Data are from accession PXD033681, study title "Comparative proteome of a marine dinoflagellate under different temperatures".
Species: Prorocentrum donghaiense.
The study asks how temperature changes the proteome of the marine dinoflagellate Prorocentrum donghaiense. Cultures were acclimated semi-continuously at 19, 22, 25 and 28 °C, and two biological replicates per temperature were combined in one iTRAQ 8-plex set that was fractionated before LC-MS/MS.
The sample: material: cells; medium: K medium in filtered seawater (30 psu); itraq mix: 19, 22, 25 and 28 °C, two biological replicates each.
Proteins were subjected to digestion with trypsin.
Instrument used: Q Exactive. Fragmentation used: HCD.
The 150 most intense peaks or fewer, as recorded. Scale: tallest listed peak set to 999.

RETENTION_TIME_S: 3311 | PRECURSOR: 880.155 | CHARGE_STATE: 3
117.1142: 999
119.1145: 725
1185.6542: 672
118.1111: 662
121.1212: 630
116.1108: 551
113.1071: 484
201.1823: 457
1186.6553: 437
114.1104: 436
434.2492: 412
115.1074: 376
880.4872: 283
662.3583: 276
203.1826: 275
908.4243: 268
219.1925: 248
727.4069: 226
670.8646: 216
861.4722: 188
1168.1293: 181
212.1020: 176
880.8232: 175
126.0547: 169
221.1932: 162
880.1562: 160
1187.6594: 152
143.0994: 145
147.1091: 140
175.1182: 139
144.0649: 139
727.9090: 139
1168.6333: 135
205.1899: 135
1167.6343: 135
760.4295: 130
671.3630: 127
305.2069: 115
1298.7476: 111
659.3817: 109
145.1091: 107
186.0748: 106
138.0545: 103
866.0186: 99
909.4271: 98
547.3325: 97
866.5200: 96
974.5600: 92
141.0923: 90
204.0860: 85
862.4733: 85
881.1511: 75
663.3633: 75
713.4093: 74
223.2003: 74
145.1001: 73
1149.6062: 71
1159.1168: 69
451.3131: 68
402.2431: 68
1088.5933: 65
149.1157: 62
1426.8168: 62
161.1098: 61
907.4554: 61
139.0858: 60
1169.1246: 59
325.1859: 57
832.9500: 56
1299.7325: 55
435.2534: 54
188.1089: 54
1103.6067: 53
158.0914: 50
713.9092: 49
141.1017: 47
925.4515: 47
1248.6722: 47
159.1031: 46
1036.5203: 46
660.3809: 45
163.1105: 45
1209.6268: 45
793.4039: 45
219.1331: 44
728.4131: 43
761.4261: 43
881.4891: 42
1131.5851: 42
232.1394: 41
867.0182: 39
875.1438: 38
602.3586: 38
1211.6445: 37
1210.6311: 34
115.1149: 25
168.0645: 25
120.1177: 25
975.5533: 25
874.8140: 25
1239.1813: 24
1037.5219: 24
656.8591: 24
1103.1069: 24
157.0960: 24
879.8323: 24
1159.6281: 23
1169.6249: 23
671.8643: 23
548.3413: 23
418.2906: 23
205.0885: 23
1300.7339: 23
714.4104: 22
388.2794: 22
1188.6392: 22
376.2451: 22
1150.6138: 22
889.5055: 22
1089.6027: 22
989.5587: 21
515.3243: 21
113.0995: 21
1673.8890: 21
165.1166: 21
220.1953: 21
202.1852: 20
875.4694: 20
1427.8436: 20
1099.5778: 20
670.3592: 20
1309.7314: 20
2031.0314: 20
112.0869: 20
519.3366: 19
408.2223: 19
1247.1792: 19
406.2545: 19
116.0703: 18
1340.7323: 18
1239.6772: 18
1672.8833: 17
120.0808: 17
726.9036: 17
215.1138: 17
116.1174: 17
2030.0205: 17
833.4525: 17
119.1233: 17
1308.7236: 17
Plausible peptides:
1) [iTRAQ8plex]-ELDMDK[iTRAQ8plex]LPNITTGSLGLGR (good, 90%)
Calculated mass: 2637.4621 Da
Bonds covered: 17 of 18
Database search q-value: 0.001
Measured neutral mass: 2637.443 Da
Identified fragments: 112.0869 is imm. R-NH3; 113.1071 is reporter; 114.1104 is reporter; 115.1074 is reporter; 115.1149 is reporter; 116.1108 is reporter; 116.1174 is reporter; 117.1142 is reporter; 118.1111 is reporter; 119.1145 is reporter; 120.1177 is reporter; 121.1212 is reporter; 158.0914 is y1-NH3; 175.1182 is y1; 212.1020 is PN internal; 215.1138 is y2-NH3; 232.1394 is y2; 325.1859 is LPN internal; 402.2431 is y4; 406.2545 is a1; 434.2492 is b1; 435.2534 is b1 M+1; 515.3243 is y5; 519.3366 is a2; 547.3325 is b2; 602.3586 is y6; 659.3817 is y7; 660.3809 is y7 M+1; 662.3583 is b3; 663.3633 is b3 M+1; 670.8646 is b6++; 671.3630 is b6++ M+1; 671.8643 is b6++ M+2; 727.4069 is b7++; 727.9090 is b7++ M+1; 728.4131 is b7++ M+2; 760.4295 is y8; 761.4261 is y8 M+1; 793.4039 is b4; 832.9500 is b9++; 833.4525 is b9++ M+1; 861.4722 is y9; 862.4733 is y9 M+1; 866.0186 is y14++; 866.5200 is y14++ M+1; 867.0182 is y14++ M+2; 880.1562 is prec+++; 880.4872 is prec+++ M+1; 880.8232 is prec+++ M+2; 881.1511 is prec+++ M+3; 889.5055 is b10++; 908.4243 is b5; 909.4271 is b5 M+1; 974.5600 is y10; 1088.5933 is y11; 1089.6027 is y11 M+1; 1103.1069 is y18++; 1103.6067 is y18++ M+1; 1167.6343 is y12-H2O; 1168.6333 is y12-H2O M+1; 1185.6542 is y12; 1186.6553 is y12 M+1; 1187.6594 is y12 M+2; 1298.7476 is y13; 1340.7323 is b6